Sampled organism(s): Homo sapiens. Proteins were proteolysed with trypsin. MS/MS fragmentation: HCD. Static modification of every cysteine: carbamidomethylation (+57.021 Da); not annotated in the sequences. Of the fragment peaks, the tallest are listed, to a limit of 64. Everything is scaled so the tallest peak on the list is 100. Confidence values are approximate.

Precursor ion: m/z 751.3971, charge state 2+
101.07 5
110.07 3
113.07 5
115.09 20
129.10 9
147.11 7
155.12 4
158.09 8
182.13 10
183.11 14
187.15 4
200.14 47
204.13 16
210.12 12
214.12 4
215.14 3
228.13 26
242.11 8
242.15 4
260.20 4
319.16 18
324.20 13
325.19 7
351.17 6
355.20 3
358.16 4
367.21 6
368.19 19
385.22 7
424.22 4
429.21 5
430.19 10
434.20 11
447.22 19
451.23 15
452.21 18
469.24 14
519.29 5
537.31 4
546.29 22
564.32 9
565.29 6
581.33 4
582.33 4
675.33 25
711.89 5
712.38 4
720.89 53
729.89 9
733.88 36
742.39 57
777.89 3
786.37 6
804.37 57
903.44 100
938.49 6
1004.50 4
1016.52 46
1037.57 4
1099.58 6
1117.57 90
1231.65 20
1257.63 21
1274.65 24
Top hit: QVR[+0.9840]TIVEEVQDGK
Probability correct: 99%
Precursor mass error: +0.8 ppm
Cleavages seen: 11 of 12
Species: Homo sapiens
Observed mass: 1500.780 Da
Order not shown by the fragments: Q1-V2
Peak identities:
m/z 101.07: a1
m/z 129.10: y1-H2O
m/z 147.11: y1
m/z 187.15: internal TI-CO
m/z 200.14: a2
m/z 204.13: y2
m/z 210.12: b2-H2O
m/z 215.14: internal TI
m/z 228.13: b2
m/z 319.16: y3
m/z 358.16: internal VEE
m/z 367.21: b3-H2O
m/z 368.19: b3-NH3
m/z 385.22: b3
m/z 429.21: y4-H2O
m/z 430.19: y4-NH3
m/z 447.22: y4
m/z 469.24: b4-NH3
m/z 546.29: y5
m/z 582.33: b5-NH3
m/z 675.33: y6
m/z 742.39: prec-H2O²⁺
m/z 786.37: y7-H2O
m/z 804.37: y7
m/z 903.44: y8
m/z 938.49: b8-H2O
m/z 1016.52: y9
m/z 1037.57: b9-H2O
m/z 1117.57: y10
m/z 1257.63: y11-NH3
m/z 1274.65: y11